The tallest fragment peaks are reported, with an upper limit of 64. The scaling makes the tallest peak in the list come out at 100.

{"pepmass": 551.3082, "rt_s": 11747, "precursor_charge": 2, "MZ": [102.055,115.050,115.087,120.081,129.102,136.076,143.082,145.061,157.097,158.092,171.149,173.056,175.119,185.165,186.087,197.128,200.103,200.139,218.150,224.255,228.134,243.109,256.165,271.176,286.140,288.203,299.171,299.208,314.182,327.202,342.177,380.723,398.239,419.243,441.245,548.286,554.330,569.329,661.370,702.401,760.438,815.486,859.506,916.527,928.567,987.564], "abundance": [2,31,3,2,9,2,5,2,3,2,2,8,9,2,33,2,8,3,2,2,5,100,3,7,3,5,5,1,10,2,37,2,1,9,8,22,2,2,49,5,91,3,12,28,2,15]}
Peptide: [+43.0058]-AAGVVLEMIR - 99%
Modified residues: carbamylation on the N-terminus
Chemical formula: C47H84N14O14S
Calculated mass: 1100.6012 Da
Bond coverage: 9 of 9
Source protein: RuvB-like 2 (RUVBL2, Q9Y230)
Position in protein: 55-64
Protein's organism: Homo sapiens
Measured neutral mass: 1100.602 Da
Residues the ladder does not order: none
Assigned peaks:
* 175.119 = y1+
* 288.203 = y2+
* 419.243 = y3+
* 548.286 = y4+
* 661.370 = y5+
* 760.438 = y6+
* 380.723 = y6++
* 859.506 = y7+
* 916.527 = y8+
* 987.564 = y9+
* 115.050 = b1+
* 186.087 = b2+
* 243.109 = b3+
* 342.177 = b4+
* 441.245 = b5+
* 554.330 = b6+
* 271.176 = y2-NH3+
* 158.092 = a2+
* 314.182 = a4+
* 129.102 = int(GV-CO)
* 157.097 = int(GV)
* 228.134 = int(AGV)
* 256.165 = int(GVV)
* 327.202 = int(AGVV)
* 102.055 = immonium E

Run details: The analysed material came from Homo sapiens. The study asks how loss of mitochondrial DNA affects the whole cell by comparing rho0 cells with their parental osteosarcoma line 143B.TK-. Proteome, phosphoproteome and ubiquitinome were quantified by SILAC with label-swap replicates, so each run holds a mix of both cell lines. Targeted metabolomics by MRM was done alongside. Digestion: trypsin. Note that fragmentation was by HCD.